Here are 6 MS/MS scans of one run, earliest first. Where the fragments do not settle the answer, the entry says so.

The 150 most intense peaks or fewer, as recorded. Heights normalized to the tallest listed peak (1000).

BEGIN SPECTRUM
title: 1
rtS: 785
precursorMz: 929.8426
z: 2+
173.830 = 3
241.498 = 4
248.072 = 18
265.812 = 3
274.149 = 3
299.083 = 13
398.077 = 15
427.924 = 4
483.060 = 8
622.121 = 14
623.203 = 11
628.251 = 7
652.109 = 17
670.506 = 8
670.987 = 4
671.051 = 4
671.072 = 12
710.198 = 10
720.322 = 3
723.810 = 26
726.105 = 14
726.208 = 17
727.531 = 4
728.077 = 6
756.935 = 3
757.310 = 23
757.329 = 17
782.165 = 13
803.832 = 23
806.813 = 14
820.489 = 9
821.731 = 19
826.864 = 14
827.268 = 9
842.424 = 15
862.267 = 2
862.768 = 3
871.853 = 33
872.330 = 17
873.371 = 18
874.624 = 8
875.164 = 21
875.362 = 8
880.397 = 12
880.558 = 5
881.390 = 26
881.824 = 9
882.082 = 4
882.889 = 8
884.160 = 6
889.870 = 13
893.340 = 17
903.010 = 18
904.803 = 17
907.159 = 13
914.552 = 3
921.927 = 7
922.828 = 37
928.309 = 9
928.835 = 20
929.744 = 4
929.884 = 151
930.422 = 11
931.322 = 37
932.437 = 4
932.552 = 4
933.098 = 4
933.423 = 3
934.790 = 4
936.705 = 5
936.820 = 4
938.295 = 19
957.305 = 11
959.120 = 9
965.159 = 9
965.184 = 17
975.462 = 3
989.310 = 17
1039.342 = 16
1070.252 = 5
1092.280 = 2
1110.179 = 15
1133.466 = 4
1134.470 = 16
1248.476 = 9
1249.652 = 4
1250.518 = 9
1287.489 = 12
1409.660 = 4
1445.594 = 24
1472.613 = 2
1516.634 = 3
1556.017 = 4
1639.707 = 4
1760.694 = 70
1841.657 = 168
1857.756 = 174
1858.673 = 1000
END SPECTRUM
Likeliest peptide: C[Carbamidomethyl]SS[Phospho]PVDTEC[Carbamidomethyl]SHAEGSR (55%)
Fragment assignments: y10 = 1133.47, y11 = 1248.48, b2 = 248.07, b6 = 726.21, b7 = 827.27, y14-H3PO4²⁺ = 757.33, b6-H3PO4 = 628.25, b8-H2O = 938.30, precursor = 1858.67

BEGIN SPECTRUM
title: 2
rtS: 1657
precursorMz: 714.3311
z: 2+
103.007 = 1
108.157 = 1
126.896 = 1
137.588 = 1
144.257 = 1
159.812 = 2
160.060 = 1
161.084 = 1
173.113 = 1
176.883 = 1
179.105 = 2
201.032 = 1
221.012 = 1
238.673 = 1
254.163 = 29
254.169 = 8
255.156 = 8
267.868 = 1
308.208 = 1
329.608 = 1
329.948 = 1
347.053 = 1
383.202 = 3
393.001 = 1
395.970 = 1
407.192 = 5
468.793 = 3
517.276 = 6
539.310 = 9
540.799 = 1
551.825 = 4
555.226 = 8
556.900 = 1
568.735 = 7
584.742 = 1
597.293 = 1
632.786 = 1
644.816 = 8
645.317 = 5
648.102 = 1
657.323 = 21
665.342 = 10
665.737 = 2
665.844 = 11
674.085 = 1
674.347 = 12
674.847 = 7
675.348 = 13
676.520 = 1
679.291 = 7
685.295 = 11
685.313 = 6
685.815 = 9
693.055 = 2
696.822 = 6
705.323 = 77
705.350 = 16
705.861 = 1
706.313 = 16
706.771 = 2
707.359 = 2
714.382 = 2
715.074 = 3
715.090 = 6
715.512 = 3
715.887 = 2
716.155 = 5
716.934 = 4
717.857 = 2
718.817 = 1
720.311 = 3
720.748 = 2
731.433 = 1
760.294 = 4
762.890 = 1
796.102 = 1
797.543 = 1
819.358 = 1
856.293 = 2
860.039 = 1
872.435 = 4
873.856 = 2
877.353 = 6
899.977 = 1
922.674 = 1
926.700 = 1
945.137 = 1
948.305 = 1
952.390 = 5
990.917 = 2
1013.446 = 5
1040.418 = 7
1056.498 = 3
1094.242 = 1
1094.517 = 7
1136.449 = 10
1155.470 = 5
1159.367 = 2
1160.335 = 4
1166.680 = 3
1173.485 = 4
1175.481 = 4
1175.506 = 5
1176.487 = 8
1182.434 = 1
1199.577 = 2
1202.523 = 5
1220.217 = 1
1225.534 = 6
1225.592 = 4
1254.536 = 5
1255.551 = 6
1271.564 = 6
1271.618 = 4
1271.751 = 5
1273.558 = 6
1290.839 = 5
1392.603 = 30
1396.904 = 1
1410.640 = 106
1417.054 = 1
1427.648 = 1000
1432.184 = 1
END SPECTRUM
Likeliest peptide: RPWVEY[Phospho]ENVR (60%)
Fragment assignments: y4 = 517.28, y5 = 760.29, y9 = 1271.56, b2 = 254.16, b4 = 539.31, b7 = 1040.42, y9-NH3 = 1254.54, b8-H2O = 1136.45, b8-H2O²⁺ = 568.74, precursor-H3PO4²⁺ = 665.34, precursor-H2O²⁺ = 705.32, precursor = 1427.65, precursor-H3PO4²⁺ M+1 = 665.84, y9-NH3 M+1 = 1255.55

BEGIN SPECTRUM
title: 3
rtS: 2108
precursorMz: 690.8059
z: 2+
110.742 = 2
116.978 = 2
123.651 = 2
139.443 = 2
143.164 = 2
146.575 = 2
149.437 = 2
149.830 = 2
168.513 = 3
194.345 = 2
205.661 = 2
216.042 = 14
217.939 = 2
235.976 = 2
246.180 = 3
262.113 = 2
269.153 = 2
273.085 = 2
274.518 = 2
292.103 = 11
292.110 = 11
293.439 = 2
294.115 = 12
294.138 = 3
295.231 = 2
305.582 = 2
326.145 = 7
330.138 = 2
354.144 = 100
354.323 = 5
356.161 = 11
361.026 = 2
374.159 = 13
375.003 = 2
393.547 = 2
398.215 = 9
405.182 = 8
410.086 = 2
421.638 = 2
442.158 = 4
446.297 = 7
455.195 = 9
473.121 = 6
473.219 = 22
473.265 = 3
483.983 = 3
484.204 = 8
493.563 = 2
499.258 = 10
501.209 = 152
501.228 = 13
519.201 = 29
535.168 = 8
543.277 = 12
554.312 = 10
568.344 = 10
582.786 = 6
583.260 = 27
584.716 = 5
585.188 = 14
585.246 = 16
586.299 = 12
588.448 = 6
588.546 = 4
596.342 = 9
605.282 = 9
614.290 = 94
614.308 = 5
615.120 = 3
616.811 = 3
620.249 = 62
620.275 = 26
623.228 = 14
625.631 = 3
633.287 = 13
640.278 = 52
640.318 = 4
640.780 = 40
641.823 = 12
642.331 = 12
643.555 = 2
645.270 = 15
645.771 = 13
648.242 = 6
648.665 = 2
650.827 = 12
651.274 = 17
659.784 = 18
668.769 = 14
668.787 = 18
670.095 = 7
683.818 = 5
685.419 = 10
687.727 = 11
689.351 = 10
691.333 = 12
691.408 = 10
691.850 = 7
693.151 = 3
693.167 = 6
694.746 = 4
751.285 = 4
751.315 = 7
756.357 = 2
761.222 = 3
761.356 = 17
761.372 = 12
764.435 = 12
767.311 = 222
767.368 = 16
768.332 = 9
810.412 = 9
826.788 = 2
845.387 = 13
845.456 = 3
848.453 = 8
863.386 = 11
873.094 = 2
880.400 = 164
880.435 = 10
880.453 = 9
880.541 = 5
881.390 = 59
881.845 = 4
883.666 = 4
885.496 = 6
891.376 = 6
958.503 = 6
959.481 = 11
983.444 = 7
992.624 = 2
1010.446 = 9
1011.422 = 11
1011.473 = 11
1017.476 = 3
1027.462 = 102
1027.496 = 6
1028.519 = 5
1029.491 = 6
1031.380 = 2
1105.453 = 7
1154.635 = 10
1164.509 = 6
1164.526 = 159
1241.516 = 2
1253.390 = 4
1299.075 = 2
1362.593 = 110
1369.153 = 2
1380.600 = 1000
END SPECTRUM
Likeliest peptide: TDHFIFTY[Phospho]TR (99%)
Fragment assignments: y3 = 519.20, y4 = 620.25, y5 = 767.31, y6 = 880.40, y7 = 1027.46, y8 = 1164.53, y9²⁺ = 640.28, b3 = 354.14, b4 = 501.21, b5 = 614.29, b6 = 761.36, b8 = 1105.45, y6-NH3 = 863.39, y7-NH3 = 1010.45, a3 = 326.15, a5 = 586.30, precursor-H3PO4²⁺ = 641.82, precursor = 1380.60, imm. Y(ph) = 216.04, y9²⁺ M+1 = 640.78

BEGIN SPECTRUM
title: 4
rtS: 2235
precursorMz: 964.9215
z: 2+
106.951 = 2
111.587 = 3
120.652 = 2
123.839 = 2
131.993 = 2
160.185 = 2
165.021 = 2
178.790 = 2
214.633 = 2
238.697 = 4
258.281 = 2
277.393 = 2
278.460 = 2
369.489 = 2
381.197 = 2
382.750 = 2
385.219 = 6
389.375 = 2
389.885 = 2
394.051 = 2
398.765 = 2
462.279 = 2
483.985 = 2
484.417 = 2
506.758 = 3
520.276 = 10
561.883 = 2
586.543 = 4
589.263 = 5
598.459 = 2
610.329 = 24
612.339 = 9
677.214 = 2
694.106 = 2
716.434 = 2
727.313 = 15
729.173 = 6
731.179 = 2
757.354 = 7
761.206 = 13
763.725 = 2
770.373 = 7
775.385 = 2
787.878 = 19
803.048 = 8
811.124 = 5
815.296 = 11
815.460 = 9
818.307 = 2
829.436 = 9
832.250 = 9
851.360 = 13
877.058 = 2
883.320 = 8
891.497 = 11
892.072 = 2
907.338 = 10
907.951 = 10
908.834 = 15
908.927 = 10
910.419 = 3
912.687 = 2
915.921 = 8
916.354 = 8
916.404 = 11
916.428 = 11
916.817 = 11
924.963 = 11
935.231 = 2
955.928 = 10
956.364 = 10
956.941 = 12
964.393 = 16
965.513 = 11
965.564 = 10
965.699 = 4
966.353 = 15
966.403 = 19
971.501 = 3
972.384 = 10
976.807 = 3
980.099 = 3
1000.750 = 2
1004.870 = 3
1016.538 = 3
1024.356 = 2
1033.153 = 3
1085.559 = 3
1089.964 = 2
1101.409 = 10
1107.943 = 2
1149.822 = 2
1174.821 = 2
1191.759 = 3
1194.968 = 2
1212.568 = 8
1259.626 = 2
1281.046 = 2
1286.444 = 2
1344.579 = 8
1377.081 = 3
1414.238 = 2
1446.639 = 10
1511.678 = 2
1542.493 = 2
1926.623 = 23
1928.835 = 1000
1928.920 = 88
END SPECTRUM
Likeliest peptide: DIRPGAAFEPTY[Phospho]IY[Phospho]R (25%); alternatively DIRPGAAFEPT[Phospho]Y[Phospho]IYR (20%); alternatively DIRPGAAFEPT[Phospho]YIY[Phospho]R (15%)
The fragments leave the site open.
Fragment assignments (top candidate): y7 = 1101.41, b3 = 385.22, b6 = 610.33, b13 = 1511.68, precursor-H3PO4²⁺ = 915.92, precursor-H2O²⁺ = 955.93, precursor = 1928.84, precursor-H3PO4²⁺ M+1 = 916.43

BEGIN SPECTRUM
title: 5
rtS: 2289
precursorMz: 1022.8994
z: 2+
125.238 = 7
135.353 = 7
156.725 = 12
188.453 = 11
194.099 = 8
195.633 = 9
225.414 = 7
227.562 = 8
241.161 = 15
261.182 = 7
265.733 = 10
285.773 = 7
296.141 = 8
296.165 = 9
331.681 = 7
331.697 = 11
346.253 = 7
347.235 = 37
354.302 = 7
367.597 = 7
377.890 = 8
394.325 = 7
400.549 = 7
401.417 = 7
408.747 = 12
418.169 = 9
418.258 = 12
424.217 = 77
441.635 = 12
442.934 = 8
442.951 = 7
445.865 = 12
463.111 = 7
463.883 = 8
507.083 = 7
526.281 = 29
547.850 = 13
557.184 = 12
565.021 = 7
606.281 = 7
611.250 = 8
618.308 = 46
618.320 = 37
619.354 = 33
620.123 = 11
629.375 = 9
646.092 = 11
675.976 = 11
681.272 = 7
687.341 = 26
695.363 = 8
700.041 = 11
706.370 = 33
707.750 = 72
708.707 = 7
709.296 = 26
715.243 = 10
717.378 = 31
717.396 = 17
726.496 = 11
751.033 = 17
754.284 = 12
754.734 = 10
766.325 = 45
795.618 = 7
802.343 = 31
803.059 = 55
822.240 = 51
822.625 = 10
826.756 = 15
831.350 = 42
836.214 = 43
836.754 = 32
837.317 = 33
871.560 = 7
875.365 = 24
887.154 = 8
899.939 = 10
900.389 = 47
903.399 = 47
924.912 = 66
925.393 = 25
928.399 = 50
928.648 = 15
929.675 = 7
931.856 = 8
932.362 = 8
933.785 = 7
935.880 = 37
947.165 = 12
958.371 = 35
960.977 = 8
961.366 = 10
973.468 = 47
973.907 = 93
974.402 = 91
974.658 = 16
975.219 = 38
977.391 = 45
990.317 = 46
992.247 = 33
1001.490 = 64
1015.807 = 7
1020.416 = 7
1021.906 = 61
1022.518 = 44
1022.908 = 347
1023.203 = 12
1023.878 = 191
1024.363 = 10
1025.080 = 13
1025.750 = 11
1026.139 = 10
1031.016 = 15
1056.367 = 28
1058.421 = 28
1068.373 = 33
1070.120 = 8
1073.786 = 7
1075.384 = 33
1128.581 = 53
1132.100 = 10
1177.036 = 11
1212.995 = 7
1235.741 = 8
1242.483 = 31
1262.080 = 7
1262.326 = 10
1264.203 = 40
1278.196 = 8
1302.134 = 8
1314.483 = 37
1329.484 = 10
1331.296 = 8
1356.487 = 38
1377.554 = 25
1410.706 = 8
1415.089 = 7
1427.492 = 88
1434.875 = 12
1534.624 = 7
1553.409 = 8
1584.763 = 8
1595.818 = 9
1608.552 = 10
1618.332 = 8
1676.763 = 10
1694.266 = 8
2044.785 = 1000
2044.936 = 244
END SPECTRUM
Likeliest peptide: LDFIESDS[Phospho]PC[Carbamidomethyl]SS[Phospho]EALSK (35%); alternatively LDFIESDS[Phospho]PC[Carbamidomethyl]S[Phospho]SEALSK (30%); alternatively LDFIESDS[Phospho]PC[Carbamidomethyl]SSEALS[Phospho]K (10%)
The fragments leave the site open.
Fragment assignments (top candidate): y3 = 347.24, y8 = 961.37, y9 = 1058.42, y12 = 1427.49, b5 = 618.31, y11-H3PO4 = 1242.48, y12-H3PO4 = 1329.48, b6-H2O = 687.34, precursor-H3PO4²⁺ = 973.91, precursor = 2044.79, precursor-H3PO4²⁺ M+1 = 974.40

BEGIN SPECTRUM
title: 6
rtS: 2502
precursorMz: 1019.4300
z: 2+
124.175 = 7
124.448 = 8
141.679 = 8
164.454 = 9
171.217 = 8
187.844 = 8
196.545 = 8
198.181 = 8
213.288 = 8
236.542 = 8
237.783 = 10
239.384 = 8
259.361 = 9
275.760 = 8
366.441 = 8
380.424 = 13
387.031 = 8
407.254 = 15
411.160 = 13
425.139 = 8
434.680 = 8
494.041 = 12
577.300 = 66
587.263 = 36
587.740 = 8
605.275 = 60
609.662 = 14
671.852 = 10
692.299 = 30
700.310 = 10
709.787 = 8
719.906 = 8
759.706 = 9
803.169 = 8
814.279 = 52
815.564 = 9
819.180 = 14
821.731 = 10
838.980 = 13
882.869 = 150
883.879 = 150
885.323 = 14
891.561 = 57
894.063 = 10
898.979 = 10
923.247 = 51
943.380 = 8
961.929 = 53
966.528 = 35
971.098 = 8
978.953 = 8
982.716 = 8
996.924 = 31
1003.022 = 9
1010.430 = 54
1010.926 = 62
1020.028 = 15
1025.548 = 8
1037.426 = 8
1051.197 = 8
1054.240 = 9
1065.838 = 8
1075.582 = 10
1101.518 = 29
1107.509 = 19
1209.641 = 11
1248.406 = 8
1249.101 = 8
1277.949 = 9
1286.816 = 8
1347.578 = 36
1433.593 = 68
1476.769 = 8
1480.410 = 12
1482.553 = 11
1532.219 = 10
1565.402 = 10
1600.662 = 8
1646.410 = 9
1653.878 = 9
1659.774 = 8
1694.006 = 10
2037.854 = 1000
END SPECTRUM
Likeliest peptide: WSPAYSFSSDSPLDSS[Phospho]PK (80%)
Fragment assignments: y3 = 411.16, y13 = 1433.59, y16²⁺ = 882.87, b5 = 605.28, b6 = 692.30, y11-H3PO4 = 1101.52, b5-H2O = 587.26, precursor-H2O²⁺ = 1010.43, precursor = 2037.85, precursor-H2O²⁺ M+1 = 1010.93

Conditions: Sample species: Homo sapiens. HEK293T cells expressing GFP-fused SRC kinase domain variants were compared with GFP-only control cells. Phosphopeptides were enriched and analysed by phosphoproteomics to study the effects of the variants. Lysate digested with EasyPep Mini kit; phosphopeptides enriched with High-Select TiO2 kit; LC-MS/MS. Sample details: strain: HEK293T; material: cell lysate; extract: TiO2 phosphopeptide enrichment. Peptides were generated by digestion with trypsin.